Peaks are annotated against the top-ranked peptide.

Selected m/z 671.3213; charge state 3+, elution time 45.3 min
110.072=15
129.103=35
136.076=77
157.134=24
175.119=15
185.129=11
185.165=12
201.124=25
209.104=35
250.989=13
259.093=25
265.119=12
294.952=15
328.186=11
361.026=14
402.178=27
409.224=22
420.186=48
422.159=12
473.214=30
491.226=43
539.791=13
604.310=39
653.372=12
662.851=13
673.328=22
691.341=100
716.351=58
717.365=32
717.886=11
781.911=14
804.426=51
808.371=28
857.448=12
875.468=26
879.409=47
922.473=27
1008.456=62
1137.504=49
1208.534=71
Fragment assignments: y3 +HTY 420.19, y4 +A 491.23, y5 +L 604.31, y6 +S 691.34, y7 +L 804.43, y8 +A 875.47, b6 716.35, b7 +Y 879.41, b8 +E 1008.46, b9 +E 1137.50, b10 +A 1208.53, y2-18 265.12, y3-18 402.18, y4-18 473.21, y6-18 673.33, y8-18 857.45, internal-AL-28 157.13, internal-AL 185.13, internal-LS 201.12, internal-AH 209.10, internal-EE 259.09, internal-SLAH 409.22, internal-EEY 422.16, H immonium 110.07, Y immonium 136.08
Assignment: KIESEEYEEALSLAHTY
Match probability: 0.99
Mods: none; Chemical formula: C89H134N20O33; Error: -0.1 ppm; Cleavages seen: 9 of 16; From protein: NBAS subunit of NRZ tethering complex (NBAS, A2RRP1); Species: Homo sapiens; Neutral mass: 2010.942 Da

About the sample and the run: This sample is of Homo sapiens origin. Fragmentation type: HCD.